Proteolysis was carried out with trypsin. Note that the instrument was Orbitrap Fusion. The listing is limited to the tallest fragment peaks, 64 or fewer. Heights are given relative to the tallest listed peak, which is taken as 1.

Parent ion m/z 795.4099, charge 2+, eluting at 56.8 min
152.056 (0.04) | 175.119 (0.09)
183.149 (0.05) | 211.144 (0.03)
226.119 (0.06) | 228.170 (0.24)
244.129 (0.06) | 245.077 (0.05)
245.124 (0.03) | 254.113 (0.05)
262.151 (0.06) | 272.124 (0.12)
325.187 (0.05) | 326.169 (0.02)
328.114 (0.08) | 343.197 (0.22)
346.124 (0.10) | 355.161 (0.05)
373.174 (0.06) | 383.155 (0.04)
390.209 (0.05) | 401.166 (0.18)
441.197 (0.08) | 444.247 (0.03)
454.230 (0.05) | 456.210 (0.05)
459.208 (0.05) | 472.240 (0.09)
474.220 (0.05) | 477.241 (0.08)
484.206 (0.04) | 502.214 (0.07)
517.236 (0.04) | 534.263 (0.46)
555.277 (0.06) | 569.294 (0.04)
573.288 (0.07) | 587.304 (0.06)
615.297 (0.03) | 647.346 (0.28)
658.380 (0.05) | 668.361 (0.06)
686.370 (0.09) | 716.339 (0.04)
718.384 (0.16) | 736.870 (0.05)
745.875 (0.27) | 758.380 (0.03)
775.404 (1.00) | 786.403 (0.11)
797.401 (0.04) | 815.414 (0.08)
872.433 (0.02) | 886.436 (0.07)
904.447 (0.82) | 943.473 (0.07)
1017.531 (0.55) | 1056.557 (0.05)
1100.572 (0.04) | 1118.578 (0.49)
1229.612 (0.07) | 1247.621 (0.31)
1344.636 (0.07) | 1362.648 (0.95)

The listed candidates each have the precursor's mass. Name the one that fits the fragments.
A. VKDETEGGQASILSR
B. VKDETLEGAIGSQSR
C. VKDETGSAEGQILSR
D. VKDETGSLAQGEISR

It is B, VKDETLEGAIGSQSR. b and y ions with a match: 11 for A, 23 for B, 12 for C and 11 for D.

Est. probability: 99%
Peaks accounted for: {"175.119": "y1", "211.144": "b2-NH3", "228.170": "b2", "244.129": "int(KD)", "245.077": "int(DE)", "245.124": "y2-NH3", "262.151": "y2", "325.187": "b3-H2O", "326.169": "b3-NH3", "328.114": "int(DET-H2O)", "343.197": "b3", "346.124": "int(DET)", "355.161": "int(KDE-H2O)", "373.174": "int(KDE)", "390.209": "y3", "444.247": "a4", "454.230": "b4-H2O", "459.208": "int(DETL)", "472.240": "b4", "474.220": "int(KDET)", "477.241": "y4", "517.236": "y5-NH3", "534.263": "y5", "555.277": "b5-H2O", "573.288": "b5", "647.346": "y6", "658.380": "a6", "668.361": "b6-H2O", "686.370": "b6", "718.384": "y7", "736.870": "y14-H2O 2+", "745.875": "y14 2+", "758.380": "y8-NH3", "775.404": "y8", "786.403": "precursor-H2O 2+", "797.401": "b7-H2O", "815.414": "b7", "872.433": "b8", "886.436": "y9-H2O", "904.447": "y9", "943.473": "b9", "1017.531": "y10", "1056.557": "b10", "1100.572": "y11-H2O", "1118.578": "y11", "1229.612": "y12-H2O", "1247.621": "y12", "1344.636": "y13-H2O", "1362.648": "y13"}